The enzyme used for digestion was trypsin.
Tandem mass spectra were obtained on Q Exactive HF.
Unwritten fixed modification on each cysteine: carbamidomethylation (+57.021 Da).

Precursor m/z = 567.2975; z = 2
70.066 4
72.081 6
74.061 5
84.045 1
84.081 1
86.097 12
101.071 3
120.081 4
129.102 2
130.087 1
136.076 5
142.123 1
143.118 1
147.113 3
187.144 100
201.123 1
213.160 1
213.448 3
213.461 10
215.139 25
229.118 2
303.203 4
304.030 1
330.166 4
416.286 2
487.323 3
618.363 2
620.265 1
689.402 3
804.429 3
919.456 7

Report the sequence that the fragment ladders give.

With a charge of 2+, the precursor at m/z 567.2975 amounts to 1132.580 Da as a neutral molecule.

y series, C-terminal end first, starting from the mass of water plus a proton (19.018):
y1 147.113: +128.095 = K
y? 303.203: +156.090 = a gap that may be R, or G + V (this step gives no order)
y? 416.286: +113.083 = L/I
y? 487.323: +71.037 = A
y? 618.363: +131.040 = M
y? 689.402: +71.039 = A
y? 804.429: +115.027 = D
y? 919.456: +115.027 = D
Last y -> MH+ (whole peptide): 214.13 = a gap that may be L/I + T (this step gives no order)

b series, read from the N-terminus, beginning at a proton (1.007):
b2 215.139: +214.132 = a gap that may be L/I + T (this step gives no order)
b3 330.166: +115.027 = D

What the steps support is <gap 214.132>DDAMAL<gap 156.090>K; they leave the rest open. Any L could be I.

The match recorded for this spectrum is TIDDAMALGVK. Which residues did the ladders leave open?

- TI: calculated 214.132, observed 214.132
- GV: calculated 156.090, observed 156.090
Its calculated mass is 1132.580 Da, and the precursor gives 1132.580.

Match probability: 0.99
Interpreted peaks:
187.144  a2
215.139  b2
86.097  imm(L/I)
919.456  y9
72.081  imm(V)
74.061  a1
303.203  y3
330.166  b3
487.323  y5
689.402  y7
804.429  y8
147.113  y1
618.363  y6
416.286  y4
129.102  y1-H2O
229.118  internal ID
84.081  imm(K-NH3)
201.123  internal ID-CO
130.087  y1-NH3